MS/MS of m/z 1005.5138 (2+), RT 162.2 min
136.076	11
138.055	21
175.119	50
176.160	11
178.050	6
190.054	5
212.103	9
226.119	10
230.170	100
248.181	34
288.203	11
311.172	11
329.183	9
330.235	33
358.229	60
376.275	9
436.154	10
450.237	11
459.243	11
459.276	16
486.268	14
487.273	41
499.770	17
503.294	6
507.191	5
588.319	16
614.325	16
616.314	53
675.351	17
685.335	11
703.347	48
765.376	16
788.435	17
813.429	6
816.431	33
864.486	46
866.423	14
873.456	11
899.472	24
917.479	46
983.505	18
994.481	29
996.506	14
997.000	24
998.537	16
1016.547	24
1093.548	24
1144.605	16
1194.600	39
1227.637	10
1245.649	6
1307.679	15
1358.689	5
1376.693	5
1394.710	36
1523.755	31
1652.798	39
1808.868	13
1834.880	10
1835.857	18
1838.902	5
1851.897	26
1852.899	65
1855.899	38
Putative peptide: [+229.1629]-QEESITVQTMMNTLR
Posterior probability: 0.99
Not ruled out: none in contention
PTMs: a TMT 6/10/11-plex tag on the N-terminus | Monoisotopic mass: 2009.0125 Da | Precursor error: +0.3 ppm | Bond coverage: 13 of 14 | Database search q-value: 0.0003 | Protein's organism: Homo sapiens | Precursor neutral mass: 2009.013 Da | Residues the ladder does not order: N12-T13
Interpreted peaks:
* 230.17 = cleaved tag
* 358.23 = b1
* 616.31 = b3
* 175.12 = y1
* 703.35 = b4
* 917.48 = b6
* 487.27 = b2
* 1194.60 = y10
* 1652.80 = y14
* 1394.71 = y12
* 330.24 = a1
* 816.43 = b5
* 1523.76 = y13
* 994.48 = y8
* 1016.55 = b7
* 1093.55 = y9
* 899.47 = b6-H2O
* 997.00 = prec-NH3^2
* 675.35 = a4
* 788.44 = a5
* 588.32 = a3
* 1144.61 = b8
* 459.28 = a2
* 998.54 = b7-H2O
* 765.38 = y6
* 1307.68 = y11
* 996.51 = prec-H2O^2
* 486.27 = y4-NH3
* 866.42 = y7
* 311.17 = TVQ-H2O internal
* 288.20 = y2
* 685.34 = b4-H2O
* 1227.64 = b9-H2O
* 329.18 = TVQ internal
* 503.29 = y4
* 1245.65 = b9
* 1358.69 = b10-H2O
* 1376.69 = b10

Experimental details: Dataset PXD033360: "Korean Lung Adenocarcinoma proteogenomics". Sample origin: Homo sapiens. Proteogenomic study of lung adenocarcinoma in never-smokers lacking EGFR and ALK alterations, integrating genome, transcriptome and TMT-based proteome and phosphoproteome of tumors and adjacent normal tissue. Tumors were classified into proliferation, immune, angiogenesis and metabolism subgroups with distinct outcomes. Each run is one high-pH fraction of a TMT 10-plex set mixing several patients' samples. Digestion: trypsin. How were the spectra acquired? On Q Exactive, using HCD.